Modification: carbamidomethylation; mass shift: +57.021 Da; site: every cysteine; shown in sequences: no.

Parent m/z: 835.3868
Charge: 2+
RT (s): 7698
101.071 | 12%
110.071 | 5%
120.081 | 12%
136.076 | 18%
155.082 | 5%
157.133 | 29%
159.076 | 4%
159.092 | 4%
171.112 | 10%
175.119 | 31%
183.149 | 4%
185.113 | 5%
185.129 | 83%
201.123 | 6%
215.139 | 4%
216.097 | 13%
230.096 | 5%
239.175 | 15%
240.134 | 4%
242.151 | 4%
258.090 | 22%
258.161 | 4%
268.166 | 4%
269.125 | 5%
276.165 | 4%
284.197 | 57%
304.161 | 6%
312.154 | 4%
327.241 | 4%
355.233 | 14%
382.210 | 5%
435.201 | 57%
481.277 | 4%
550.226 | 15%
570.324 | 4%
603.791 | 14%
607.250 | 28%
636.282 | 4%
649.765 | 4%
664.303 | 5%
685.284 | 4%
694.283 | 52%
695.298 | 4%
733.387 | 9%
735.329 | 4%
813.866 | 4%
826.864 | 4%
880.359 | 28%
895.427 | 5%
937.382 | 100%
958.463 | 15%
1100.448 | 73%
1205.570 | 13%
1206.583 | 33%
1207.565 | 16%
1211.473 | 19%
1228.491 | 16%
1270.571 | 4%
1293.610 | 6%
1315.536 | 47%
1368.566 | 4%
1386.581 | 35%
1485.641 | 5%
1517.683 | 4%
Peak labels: 175.119 -> y(1) | 304.161 -> y(2) | 435.201 -> y(3) | 550.226 -> y(4) | 607.250 -> y(5) | 694.283 -> y(6) | 880.359 -> y(7) | 937.382 -> y(8) | 1100.448 -> y(9) | 1315.536 -> y(11) | 1386.581 -> y(12) | 1485.641 -> y(13) | 185.129 -> b(2) | 284.197 -> b(3) | 355.233 -> b(4) | 570.324 -> b(6) | 733.387 -> b(7) | 1211.473 -> y(10)-NH3 | 649.765 -> y(11)-NH3^2 | 1368.566 -> y(12)-H2O | 157.133 -> a(2) | 327.241 -> a(4) | 826.864 -> prec-NH3^2 | 159.076 -> internal-AS | 171.112 -> internal-VA | 216.097 -> internal-SQ | 101.071 -> Q immonium | 136.076 -> Y immonium | 159.092 -> W immonium
Assignment: ALVASQYGWSGN[Deamidated]MER (high)
Mods: deamidation on N12 | Molecular formula: C72H108N20O24S | Calculated mass: 1668.7566 Da | Explained intensity: 74% | Measured neutral mass: 1668.759 Da

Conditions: The sample was sourced from Homo sapiens. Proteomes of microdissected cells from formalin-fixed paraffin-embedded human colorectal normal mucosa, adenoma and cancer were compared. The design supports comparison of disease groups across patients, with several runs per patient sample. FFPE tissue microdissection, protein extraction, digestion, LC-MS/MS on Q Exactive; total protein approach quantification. Conditions of this sample: material: colorectal tissue, microdissected cells (FFPE); clinical group: cancer. The experiment used HCD for fragmentation.